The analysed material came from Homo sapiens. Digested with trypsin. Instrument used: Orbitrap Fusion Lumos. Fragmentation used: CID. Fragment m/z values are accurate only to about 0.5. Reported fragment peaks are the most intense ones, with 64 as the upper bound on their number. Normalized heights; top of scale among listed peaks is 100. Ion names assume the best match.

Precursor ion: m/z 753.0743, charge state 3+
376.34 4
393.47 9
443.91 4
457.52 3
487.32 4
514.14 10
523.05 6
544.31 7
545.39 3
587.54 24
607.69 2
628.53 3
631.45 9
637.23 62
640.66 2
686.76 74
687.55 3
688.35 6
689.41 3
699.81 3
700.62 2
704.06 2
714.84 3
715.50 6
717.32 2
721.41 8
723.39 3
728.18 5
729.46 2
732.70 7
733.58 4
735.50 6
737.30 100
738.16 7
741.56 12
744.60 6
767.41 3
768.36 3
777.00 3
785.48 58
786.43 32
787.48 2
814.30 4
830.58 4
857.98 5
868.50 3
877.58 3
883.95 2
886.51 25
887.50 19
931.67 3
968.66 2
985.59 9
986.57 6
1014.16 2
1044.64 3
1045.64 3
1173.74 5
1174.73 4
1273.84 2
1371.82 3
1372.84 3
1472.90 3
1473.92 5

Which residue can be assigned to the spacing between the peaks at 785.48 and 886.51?
The gap equals 101.03 and corresponds to threonine (T), which has a residue mass of 101.05.

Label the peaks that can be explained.
y9²⁺ (393.47); y10²⁺ (443.91); y5 (487.32); y6 (544.31); y6 isotope (545.39); b8²⁺ (587.54); y7 (631.45); b9²⁺ (637.23); b10²⁺ (686.76); y8 (688.35); y8 isotope (689.41); b11²⁺ (737.30); y9-H2O (767.41); y9 (785.48); y9 isotope (786.43); b5 (830.58); y10-H2O (868.50); y10 (886.51); b6 (931.67); y11 (985.59); y11 isotope (986.57); b7 (1044.64); b8 (1173.74); b8 isotope (1174.73); b10 (1371.82); b11 (1472.90)

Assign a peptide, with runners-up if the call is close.
(+229.16)-LLC(+57.02)DVTIEVVTPGSGPGTGR
Probability correct: 99%

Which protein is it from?
Kelch repeat and BTB domain-containing protein 6 (KBTBD6, Q86V97), residues 61 to 80 (shared; other genes: 1).

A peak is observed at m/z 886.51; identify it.
At m/z 886.51 the ion is y10, which denotes the last 10 residues (TPGSGPGTGR), charge 1+.

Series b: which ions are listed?
b5, b6, b7, b8, b9, b10 and b11.